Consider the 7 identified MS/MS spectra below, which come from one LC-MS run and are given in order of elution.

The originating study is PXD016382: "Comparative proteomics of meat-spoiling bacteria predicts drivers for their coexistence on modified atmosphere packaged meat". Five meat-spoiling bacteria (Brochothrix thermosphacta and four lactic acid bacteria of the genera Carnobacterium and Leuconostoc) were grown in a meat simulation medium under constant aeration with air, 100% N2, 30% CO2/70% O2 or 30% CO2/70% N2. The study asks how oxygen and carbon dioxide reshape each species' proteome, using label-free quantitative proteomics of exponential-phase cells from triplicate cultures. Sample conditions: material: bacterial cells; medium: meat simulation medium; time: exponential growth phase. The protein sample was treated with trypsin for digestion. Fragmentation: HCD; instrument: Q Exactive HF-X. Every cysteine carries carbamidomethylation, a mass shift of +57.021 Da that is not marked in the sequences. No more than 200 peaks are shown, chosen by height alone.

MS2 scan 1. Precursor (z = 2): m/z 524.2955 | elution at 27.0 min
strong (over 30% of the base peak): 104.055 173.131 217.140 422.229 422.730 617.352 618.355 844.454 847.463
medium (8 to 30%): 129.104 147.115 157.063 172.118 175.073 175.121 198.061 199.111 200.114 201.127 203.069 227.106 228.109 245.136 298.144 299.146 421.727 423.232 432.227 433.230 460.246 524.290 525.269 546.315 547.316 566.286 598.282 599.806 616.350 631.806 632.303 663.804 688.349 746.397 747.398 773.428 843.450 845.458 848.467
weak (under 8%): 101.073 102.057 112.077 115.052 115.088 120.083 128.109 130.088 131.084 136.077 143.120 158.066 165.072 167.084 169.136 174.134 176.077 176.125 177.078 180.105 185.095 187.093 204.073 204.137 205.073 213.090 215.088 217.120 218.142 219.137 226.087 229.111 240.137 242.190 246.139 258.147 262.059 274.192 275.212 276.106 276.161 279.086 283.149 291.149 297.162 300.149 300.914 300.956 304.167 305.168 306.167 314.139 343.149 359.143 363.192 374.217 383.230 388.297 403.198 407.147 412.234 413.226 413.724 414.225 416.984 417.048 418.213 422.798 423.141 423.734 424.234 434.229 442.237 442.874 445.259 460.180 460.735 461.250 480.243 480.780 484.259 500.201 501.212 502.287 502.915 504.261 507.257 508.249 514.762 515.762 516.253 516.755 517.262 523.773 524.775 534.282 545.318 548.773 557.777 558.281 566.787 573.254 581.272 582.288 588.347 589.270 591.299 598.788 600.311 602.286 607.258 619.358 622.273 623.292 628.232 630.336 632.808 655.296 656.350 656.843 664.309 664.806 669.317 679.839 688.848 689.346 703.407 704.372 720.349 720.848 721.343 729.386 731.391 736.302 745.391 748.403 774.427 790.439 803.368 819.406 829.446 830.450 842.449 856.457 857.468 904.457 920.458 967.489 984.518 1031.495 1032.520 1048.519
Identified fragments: y1 +K (147.115), y2 +K (275.212), y3 +L (388.297), y6 +AED (703.407), y7 +S (790.439), y8 +G (847.463), y9++ +I (480.780), b2 +SI (201.127), b3 +G (258.147), y1-H2O (129.104), y1-NH3 (130.088), y8-H2O (829.446), b3-H2O (240.137), b9-H2O++ (442.237), a2 (173.131), imm. E (102.057), a2 13C (174.134), y8-H2O 13C (830.450), y8 13C (848.467)
Putative peptide: SIGSAEDLKK, fairly confident, 90%
Calculated mass: 1046.5608 Da
Share of listed intensity explained: 13%
Cleavages seen: 7 of 9
Protein match: Permease prefix domain 1-containing protein (RAK27_10015, A0AAW9K6X4)
Protein positions: 56-65
Looks chimeric with: MLMM[+15.9949]QM[+15.9949]GQKPSEK (3+), giving b2 (245.136), y2 (276.161), y3 (363.192), y4 (460.246), y5 (588.347), y7 (773.428), y8 (920.458), y9 (1048.519)

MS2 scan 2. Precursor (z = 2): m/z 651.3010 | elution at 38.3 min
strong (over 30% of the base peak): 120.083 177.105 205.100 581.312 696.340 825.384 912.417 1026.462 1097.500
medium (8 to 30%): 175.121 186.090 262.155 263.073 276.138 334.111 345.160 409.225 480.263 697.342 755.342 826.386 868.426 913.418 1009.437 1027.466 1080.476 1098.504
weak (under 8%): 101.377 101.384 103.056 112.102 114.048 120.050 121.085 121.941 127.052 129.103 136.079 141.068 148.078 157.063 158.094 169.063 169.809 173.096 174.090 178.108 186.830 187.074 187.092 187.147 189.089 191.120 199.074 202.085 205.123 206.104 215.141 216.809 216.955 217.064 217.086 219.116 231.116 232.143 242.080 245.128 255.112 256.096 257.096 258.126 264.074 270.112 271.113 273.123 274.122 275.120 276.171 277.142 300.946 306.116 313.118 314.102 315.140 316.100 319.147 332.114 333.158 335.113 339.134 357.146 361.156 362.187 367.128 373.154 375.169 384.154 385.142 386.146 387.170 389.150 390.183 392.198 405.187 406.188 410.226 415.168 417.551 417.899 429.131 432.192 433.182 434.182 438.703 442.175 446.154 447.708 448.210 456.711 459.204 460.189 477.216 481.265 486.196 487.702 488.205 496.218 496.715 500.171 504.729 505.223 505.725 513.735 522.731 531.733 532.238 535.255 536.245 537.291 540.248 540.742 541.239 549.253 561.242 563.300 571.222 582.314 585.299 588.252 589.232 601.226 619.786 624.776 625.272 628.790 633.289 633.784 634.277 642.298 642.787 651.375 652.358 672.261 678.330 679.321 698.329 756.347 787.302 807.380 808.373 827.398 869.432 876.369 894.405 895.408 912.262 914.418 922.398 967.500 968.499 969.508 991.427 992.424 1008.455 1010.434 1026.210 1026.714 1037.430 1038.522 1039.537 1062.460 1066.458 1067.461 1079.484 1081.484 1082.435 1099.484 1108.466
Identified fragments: y1 +R (175.121), y2 +S (262.155), y3 +F (409.225), y4 +A (480.263), y5 +T (581.312), y6 +D (696.340), y7 +E (825.384), y8 +S (912.417), y8++ (456.711), y9 +N (1026.462), y9++ (513.735), y10 +A (1097.500), y10++ (549.253), b2 +GF (205.100), b3 +A (276.138), b4 +N (390.183), b5 +S (477.216), y1-NH3 (158.094), y2-NH3 (245.128), y3-NH3 (392.198), y5-H2O (563.300), y6-H2O (678.330), y7-H2O (807.380), y8-H2O (894.405), y8-H2O++ (447.708), y9-H2O (1008.455), y9-NH3 (1009.437), y9-H2O++ (504.729), y9-NH3++ (505.223), y10-H2O (1079.484), y10-NH3 (1080.476), y10-H2O++ (540.248), y10-NH3++ (540.742), b3-H2O (258.126), b4-NH3 (373.154), b5-H2O (459.204), b5-NH3 (460.189), b6-H2O (588.252), b6-NH3 (589.232), a2 (177.105), a4 (362.187), parent-H2O++ (642.298), parent-NH3++ (642.787), internal NS-CO (174.090), internal AN (186.090), internal SE-CO (189.089), internal FA-CO (191.120), internal SE-H2O (199.074), internal NS (202.085), internal SE (217.086), internal FA (219.116), internal ANS-H2O (255.112), internal ANS (273.123), internal SED-H2O (314.102), internal SED (332.114), internal FAN (333.158), internal NSED (446.154), imm. F (120.083), imm. F 13C (121.085), a2 13C (178.108), internal AN 13C (187.092), b2 13C (206.104), b3 13C (277.142), y3 13C (410.226), y8-H2O++ 13C (448.210), y4 13C (481.265), y9-NH3++ 13C (505.725), y10-NH3++ 13C (541.239), y5 13C (582.314), y6 13C (697.342), y7 13C (826.386), y8-H2O 13C (895.408), y8 13C (913.418), y8 13C2 (914.418), y9-NH3 13C (1010.434), y9 13C (1027.466), y10-NH3 13C (1081.484), y10 13C (1098.504)
Putative peptide: GFANSEDTAFSR, confident, 99%
Calculated mass: 1300.5684 Da
Share of listed intensity explained: 75%
Cleavages seen: 10 of 11
Protein match: Cell division protein FtsZ (ftsZ, A0AAW9K2R4)
Protein positions: 332-343
Looks chimeric with: M[+15.9949]DAVLGYSTDGR (2+), giving y2 (232.143), b2 (263.073), b3 (334.111), b4 (433.182), y5 (535.255), y7 (755.342), y8 (868.426), y9 (967.500)

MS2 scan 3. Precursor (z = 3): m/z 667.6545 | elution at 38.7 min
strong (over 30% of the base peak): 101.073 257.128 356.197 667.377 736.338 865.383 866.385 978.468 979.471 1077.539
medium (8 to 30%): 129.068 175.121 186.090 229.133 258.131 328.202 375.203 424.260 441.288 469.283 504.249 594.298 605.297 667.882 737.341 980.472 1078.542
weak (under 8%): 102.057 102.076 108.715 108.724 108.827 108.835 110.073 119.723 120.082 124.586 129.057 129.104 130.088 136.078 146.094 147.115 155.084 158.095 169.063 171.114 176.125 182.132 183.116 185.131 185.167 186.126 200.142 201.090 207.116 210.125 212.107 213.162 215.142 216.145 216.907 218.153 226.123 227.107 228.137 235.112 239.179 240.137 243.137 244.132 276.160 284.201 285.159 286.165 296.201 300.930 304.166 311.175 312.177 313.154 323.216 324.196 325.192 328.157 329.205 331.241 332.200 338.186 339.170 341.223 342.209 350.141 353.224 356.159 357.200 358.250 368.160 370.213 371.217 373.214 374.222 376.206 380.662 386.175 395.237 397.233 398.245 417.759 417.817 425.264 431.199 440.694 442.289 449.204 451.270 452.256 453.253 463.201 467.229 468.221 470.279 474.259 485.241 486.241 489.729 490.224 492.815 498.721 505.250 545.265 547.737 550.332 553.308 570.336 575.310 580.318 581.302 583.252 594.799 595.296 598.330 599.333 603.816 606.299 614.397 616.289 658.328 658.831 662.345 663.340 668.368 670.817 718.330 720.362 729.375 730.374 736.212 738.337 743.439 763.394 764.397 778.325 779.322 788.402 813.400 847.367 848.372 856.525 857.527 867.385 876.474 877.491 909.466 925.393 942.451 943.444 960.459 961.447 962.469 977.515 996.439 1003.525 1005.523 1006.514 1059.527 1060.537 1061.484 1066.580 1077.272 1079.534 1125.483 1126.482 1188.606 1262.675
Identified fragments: y1 +K (147.115), y2 +E (276.160), y3 +P (373.214), y4 +T (474.259), y5 +T (575.310), y6 +S (662.345), y7 +T (763.394), y8 +I (876.474), y9 +E (1005.523), b7 (778.325), b8 +F (925.393), b8++ (463.201), b9 +A (996.439), b9++ (498.721), b10 +E (1125.483), y1-H2O (129.104), y1-NH3 (130.088), y10-NH3 (1059.527), b3-NH3++ (201.090), b7-H2O++ (380.662), b10-CH4SO (1061.484), imm. E (102.057), imm. F (120.082), y7 13C (764.397), b7 13C (779.322), y10-NH3 13C (1060.537), b10 13C (1126.482)
Putative peptide: RNM[+15.9949]TGSDFAEITSTTPEK, fairly confident, 90%
Calculated mass: 1999.9157 Da
Share of listed intensity explained: 7%
Cleavages seen: 11 of 17
Looks chimeric with: AGQVIEMTEAER (2+), giving b2 (129.068), y1 (175.121), b3 (257.128), y2 (304.166), b4 (356.197), y3 (375.203), b5 (469.283), y4 (504.249), b6 (598.330), y5 (605.297), b7 (729.375), y6 (736.338), y7 (865.383), y8 (978.468), y9 (1077.539)

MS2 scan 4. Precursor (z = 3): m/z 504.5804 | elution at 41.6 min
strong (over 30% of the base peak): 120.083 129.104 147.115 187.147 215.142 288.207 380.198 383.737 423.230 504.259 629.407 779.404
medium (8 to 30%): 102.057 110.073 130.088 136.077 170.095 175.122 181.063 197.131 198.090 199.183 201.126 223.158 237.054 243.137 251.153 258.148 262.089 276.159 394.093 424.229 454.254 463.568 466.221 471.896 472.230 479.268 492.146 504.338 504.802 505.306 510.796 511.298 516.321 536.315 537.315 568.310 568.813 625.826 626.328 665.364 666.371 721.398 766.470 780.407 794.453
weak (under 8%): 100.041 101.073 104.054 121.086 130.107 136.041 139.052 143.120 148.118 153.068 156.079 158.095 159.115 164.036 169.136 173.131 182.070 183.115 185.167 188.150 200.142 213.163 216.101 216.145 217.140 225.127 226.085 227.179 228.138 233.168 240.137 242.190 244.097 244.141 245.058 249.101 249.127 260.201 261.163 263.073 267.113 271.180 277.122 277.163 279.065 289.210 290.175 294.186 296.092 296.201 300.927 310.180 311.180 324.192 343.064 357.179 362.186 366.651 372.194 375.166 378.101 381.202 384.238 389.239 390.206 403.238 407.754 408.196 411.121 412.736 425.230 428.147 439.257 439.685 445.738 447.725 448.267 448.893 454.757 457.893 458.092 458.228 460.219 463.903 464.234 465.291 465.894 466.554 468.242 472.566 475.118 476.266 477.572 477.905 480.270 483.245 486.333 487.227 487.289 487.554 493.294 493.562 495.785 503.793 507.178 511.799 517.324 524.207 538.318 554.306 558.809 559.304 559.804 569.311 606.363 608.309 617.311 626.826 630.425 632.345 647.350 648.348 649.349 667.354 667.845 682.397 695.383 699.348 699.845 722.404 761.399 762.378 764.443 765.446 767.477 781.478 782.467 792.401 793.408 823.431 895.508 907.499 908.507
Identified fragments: y1 +K (147.115), y2 +E (276.159), y3 +F (423.230), y4 +L (536.315), y5 +E (665.364), y6 +N (779.404), y6++ (390.206), y7 +K (907.499), y7++ (454.254), y8++ +L (510.796), y9++ +D (568.310), y10++ +D (625.826), y11++ +M[+15.9949] (699.348), b2 +NM[+15.9949] (262.089), b4 +DD (492.146), y1-H2O (129.104), y1-NH3 (130.088), y2-H2O (258.148), y5-H2O (647.350), y6-H2O (761.399), y6-NH3 (762.378), y7-NH3++ (445.738), y9-H2O++ (559.304), y10-NH3++ (617.311), b2-CH4SO (198.090), b4-CH4SO (428.147), b4-NH3 (475.118), parent-CH4SO+++ (483.245), internal NEL (357.179), internal KNE (372.194), internal M[+15.9949]DD (378.101), imm. E (102.057), imm. M (104.054), imm. F (120.083), imm. F 13C (121.086), y1-H2O 13C (130.107), y1 13C (148.118), y2 13C (277.163), y3 13C (424.229), y3 13C2 (425.230), y7++ 13C (454.757), y8++ 13C (511.298), y8++ 13C2 (511.799), y4 13C (537.315), y4 13C2 (538.318), y9++ 13C (568.813), y9++ 13C2 (569.311), y10++ 13C (626.328), y10++ 13C2 (626.826), y5 13C (666.371), y11++ 13C (699.845), y6 13C (780.407), y7 13C (908.507)
Putative peptide: NM[+15.9949]DDLKNELFEK, confident, 99%
Calculated mass: 1510.6974 Da
Share of listed intensity explained: 35%
Cleavages seen: 11 of 11

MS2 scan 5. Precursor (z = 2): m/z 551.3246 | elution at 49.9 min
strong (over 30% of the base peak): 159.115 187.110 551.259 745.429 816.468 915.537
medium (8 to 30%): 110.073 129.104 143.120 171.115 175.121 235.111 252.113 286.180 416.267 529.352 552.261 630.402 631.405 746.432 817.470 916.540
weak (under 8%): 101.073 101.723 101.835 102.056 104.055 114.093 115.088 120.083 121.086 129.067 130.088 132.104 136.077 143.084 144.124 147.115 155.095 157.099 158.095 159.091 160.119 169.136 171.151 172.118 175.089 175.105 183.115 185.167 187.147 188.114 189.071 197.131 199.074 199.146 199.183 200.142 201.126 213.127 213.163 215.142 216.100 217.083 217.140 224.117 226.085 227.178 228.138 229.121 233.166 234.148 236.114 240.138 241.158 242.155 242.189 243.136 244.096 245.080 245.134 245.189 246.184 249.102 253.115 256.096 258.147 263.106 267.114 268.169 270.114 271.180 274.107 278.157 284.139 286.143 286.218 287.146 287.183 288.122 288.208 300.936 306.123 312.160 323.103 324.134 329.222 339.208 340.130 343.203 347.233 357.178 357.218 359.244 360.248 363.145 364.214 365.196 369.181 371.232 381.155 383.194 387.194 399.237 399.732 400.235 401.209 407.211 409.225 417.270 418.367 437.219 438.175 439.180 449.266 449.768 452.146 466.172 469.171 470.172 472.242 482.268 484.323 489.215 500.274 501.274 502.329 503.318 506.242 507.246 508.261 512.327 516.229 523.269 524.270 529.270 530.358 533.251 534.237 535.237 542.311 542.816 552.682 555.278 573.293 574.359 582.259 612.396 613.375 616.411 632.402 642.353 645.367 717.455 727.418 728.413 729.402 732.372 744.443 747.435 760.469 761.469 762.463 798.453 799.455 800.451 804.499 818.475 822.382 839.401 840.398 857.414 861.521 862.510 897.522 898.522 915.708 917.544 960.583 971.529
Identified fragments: y1 +R (175.121), y2 +L (288.208), y3 +A (359.244), y4 +G (416.267), y5 +L (529.352), y6 +T (630.402), y7 +D (745.429), y8 +A (816.468), y9 +V (915.537), b2 +SV (187.110), b3 +V (286.180), b4 +A (357.218), b5 +D (472.242), b6 +T (573.293), y1-NH3 (158.095), y2-NH3 (271.180), y4-NH3 (399.237), y5-NH3 (512.327), y6-H2O (612.396), y6-NH3 (613.375), y7-H2O (727.418), y7-H2O++ (364.214), y8-H2O (798.453), y8-H2O++ (399.732), y9-H2O (897.522), y9-H2O++ (449.266), b3-H2O (268.169), b4-H2O (339.208), a2 (159.115), a4 (329.222), internal GA-CO (101.073), internal GA (129.067), internal VA-CO (143.120), internal VA (171.115), internal VV-CO (171.151), internal TL-CO (187.147), internal TL-H2O (197.131), internal DT-H2O (199.074), internal VV (199.146), internal TL (215.142), internal DT (217.083), internal LGA (242.155), internal ADT-H2O (270.114), internal VAD (286.143), internal ADT (288.122), internal TLGA (343.203), internal VADT (387.194), internal ADTL (401.209), internal VA-CO 13C (144.124), a2 13C (160.119), internal VA 13C (172.118), b2 13C (188.114), internal VAD 13C (287.146), b3 13C (287.183), y3 13C (360.248), y8-H2O++ 13C (400.235), y4 13C (417.270), y9-H2O++ 13C (449.768), y5 13C (530.358), y6 13C (631.405), y7 13C (746.432), y7 13C2 (747.435), y8-H2O 13C (799.455), y8 13C (817.470), y8 13C2 (818.475), y9-H2O 13C (898.522), y9 13C (916.540), y9 13C2 (917.544)
Putative peptide: SVVADTLGALR, confident, 99%
Calculated mass: 1100.6190 Da
Share of listed intensity explained: 69%
Cleavages seen: 9 of 10
Protein match: Aspartate--tRNA(Asp/Asn) ligase (aspS, A0AAW9K0X2)
Protein positions: 400-410

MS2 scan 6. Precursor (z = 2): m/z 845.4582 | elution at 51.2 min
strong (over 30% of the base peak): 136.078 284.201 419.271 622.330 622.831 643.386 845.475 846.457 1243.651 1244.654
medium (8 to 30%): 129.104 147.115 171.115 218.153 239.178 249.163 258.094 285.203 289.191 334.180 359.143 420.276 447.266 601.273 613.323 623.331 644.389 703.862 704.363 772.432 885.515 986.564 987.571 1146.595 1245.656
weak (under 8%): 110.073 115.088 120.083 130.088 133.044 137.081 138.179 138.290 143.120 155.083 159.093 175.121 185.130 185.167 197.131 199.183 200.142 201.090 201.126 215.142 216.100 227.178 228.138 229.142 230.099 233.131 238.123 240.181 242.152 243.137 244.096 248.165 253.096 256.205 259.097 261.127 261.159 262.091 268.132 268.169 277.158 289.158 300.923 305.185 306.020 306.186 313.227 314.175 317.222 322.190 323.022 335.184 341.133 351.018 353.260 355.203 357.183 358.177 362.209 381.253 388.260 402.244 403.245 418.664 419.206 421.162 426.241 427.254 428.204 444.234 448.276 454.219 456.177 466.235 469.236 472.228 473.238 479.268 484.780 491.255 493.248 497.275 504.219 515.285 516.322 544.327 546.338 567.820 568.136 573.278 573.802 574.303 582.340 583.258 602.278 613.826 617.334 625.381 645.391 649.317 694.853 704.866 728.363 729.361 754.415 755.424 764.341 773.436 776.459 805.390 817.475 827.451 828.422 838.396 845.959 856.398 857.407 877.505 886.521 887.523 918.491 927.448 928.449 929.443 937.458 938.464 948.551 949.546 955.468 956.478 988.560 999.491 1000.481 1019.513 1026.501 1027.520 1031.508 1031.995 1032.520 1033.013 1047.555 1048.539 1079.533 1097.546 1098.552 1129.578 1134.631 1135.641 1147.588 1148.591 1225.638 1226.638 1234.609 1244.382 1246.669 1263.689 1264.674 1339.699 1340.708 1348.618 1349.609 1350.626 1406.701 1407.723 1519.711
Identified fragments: y1 +K (147.115), y2 +A (218.153), y3 +A (289.191), y4 +V (388.260), y7 +PGT (643.386), y8 +E (772.432), y9 +L (885.515), y10 +T (986.564), y11 +C (1146.595), y11++ (573.802), y12 +P (1243.651), y12++ (622.330), y13++ +Y (703.862), b2 +LG (171.115), b3 +L (284.201), b4 +Y (447.266), b8 (918.491), y1-H2O (129.104), y1-NH3 (130.088), y2-H2O (200.142), y2-NH3 (201.126), y7-H2O (625.381), y8-H2O (754.415), y10-H2O++ (484.780), y11-NH3 (1129.578), y12-H2O (1225.638), y12-H2O++ (613.323), y13-H2O++ (694.853), a2 (143.120), a3 (256.205), a4 (419.271), internal PG (155.083), internal TL-H2O (197.131), internal TL (215.142), internal PC-CO (230.099), internal YP-CO (233.131), internal VAA (242.152), internal LE (243.137), internal LY-CO (249.163), internal PC (258.094), internal YP (261.127), internal CT (262.091), internal LY (277.158), internal GLY (334.180), internal PCT-H2O (341.133), internal PGTV (355.203), internal PCT (359.143), internal YPC (421.162), internal PGTVA (426.241), internal PCTL (472.228), internal PGTVAA (497.275), internal CTLE (504.219), internal PCTLE (601.273), imm. C(cam) (133.044), imm. Y (136.078), imm. Y 13C (137.081), internal PC 13C (259.097), b3 13C (285.203), internal GLY 13C (335.184), a4 13C (420.276), y11++ 13C (574.303), internal PCTLE 13C (602.278), y12-H2O++ 13C (613.826), y12++ 13C (622.831), y12++ 13C2 (623.331), y7 13C (644.389), y7 13C2 (645.391), y13++ 13C (704.363), y13++ 13C2 (704.866), y8-H2O 13C (755.424), y8 13C (773.436), y9 13C (886.521), y9 13C2 (887.523), y10 13C (987.571), y12-H2O 13C (1226.638), y12 13C (1244.654), y12 13C2 (1245.656), y12 13C3 (1246.669)
Putative peptide: LGLYPCTLEPGTVAAK, confident, 99%
Calculated mass: 1688.8807 Da
Share of listed intensity explained: 72%
Cleavages seen: 12 of 15
Protein match: CTP synthase (pyrG, A0AAW9JQY5)
Protein positions: 433-448

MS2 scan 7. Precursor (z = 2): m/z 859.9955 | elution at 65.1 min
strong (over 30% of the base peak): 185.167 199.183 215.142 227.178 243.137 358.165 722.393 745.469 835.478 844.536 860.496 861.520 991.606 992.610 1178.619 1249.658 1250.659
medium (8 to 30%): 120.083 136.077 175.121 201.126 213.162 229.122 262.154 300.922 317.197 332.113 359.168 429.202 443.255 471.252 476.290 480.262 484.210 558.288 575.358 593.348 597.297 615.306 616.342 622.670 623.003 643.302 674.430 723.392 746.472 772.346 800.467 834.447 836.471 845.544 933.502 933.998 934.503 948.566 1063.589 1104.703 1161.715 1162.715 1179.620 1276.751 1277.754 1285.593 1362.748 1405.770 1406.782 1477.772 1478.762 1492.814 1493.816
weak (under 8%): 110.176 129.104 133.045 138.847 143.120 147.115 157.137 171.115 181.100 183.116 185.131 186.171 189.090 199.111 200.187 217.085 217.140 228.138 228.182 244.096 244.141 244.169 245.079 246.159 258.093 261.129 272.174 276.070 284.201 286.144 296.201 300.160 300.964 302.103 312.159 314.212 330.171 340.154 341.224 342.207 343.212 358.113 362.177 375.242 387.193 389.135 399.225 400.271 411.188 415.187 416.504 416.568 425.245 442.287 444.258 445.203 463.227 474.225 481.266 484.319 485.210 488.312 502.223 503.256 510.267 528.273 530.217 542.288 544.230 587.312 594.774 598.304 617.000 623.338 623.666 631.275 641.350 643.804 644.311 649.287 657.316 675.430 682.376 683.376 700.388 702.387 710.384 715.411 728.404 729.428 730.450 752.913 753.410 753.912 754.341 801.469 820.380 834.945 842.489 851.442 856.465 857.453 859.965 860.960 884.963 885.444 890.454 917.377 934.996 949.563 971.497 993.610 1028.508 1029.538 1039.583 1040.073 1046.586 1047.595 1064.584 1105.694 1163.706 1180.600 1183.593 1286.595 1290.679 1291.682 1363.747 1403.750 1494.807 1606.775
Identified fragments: y1 +R (175.121), y2 +S (262.154), y3 +I (375.242), y4 +T (476.290), y5 +V (575.358), y6 +V (674.430), y7 +A (745.469), y8 +V (844.536), y9 +F (991.606), y10 +I (1104.703), y11 +G (1161.715), y12 +D (1276.751), y14 +SE (1492.814), b2 +LL (227.178), b3 +S (314.212), b4 +E (443.255), b5 +D (558.288), b6 +G (615.306), y2-H2O (244.141), b3-H2O (296.201), b4-H2O (425.245), b6-H2O (597.297), b7-H2O (710.384), b8-H2O (857.453), a2 (199.183), a6 (587.312), internal DGI (286.144), internal EDG (302.103), internal LSE-H2O (312.159), internal LSE (330.171), internal SED (332.113), internal SEDG (389.135), internal EDGI (415.187), imm. F (120.083), a2 13C (200.187), b2 13C (228.182), b4 13C (444.258), b6-H2O 13C (598.304), y6 13C (675.430), y7 13C (746.472), y8 13C (845.544), y9 13C (992.610), y9 13C2 (993.610), y11 13C (1162.715), y12 13C (1277.754), y14 13C (1493.816), y14 13C2 (1494.807)
Putative peptide: LLSEDGIFVAVVTISR, fairly confident, 90%
Calculated mass: 1717.9614 Da
Share of listed intensity explained: 32%
Cleavages seen: 14 of 15
Looks chimeric with: IEDIADDLIELYAAR (2+), giving b2 (243.137), y2 (246.159), y3 (317.197), b3 (358.165), b4 (471.252), y4 (480.262), b5 (542.288), y5 (593.348), b6 (657.316), y6 (722.393), b7 (772.346), y7 (835.478), y8 (948.566), y9 (1063.589), y10 (1178.619), y11 (1249.658), y12 (1362.748), y13 (1477.772)